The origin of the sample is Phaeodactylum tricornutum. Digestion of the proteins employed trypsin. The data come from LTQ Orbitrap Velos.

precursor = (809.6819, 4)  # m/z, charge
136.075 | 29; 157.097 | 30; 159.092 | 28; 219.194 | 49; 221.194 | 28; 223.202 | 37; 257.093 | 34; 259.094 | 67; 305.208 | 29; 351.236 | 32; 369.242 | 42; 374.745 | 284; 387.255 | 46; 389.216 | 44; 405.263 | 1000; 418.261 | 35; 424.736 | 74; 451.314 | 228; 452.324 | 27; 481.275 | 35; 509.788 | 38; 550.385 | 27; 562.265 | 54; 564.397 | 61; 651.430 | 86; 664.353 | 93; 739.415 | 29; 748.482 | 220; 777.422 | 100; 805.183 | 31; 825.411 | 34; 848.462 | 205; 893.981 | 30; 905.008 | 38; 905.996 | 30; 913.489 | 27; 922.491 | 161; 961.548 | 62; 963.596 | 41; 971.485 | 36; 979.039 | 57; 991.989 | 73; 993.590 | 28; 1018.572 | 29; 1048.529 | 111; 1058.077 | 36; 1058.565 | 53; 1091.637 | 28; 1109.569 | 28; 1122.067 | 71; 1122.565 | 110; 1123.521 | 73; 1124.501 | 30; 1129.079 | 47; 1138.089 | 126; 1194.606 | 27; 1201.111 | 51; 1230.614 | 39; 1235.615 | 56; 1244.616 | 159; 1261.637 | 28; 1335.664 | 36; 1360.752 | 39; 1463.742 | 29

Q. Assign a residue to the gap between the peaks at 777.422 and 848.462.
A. Observed difference: 71.040. Matching residue: alanine (A). Residue mass: 71.037.

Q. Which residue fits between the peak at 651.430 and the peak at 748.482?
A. The separation is 97.052, consistent with proline (P) at residue mass 97.053.

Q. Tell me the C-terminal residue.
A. That is lysine (K).

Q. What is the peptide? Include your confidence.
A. [+304.2054]-TEEIALGCGTIGFDRDIFTGSPSLK[+304.2054] (prob. 99%)

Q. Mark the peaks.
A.
y4^2 374.745
y5^2 418.261
y1 451.314
y2 564.397
y3 651.430
b3 664.353
y4 748.482
b4 777.422
prec-H2O^4 805.183
b5 848.462
y13^2 893.981
y14-H2O^2 913.489
y14^2 922.491
b6 961.548
y15^2 979.039
b16^2 991.989
y7 993.590
b7 1018.572
b17^2 1048.529
y17^2 1058.077
y18^2 1109.569
b18^2 1122.067
b18^2 iso1 1122.565
y19-H2O^2 1129.079
y19^2 1138.089
y20^2 1194.606
b20^2 1201.111
b21-H2O^2 1235.615
b21^2 1244.616
b10-H2O 1261.637

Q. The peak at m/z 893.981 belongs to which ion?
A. Ion y13^2 is the peak at m/z 893.981: the last 13 residues (FDRDIFTGSPSLK), charge 2+.

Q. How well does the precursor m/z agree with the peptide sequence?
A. Using the theoretical m/z of 809.6837, one obtains an error of -2.2 ppm.

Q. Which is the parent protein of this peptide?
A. Acyl-CoA dehydrogenase/oxidase N-terminal domain-containing protein (PTTT1_LOCUS48436, A0A8J9SFM7), residues 33 to 57.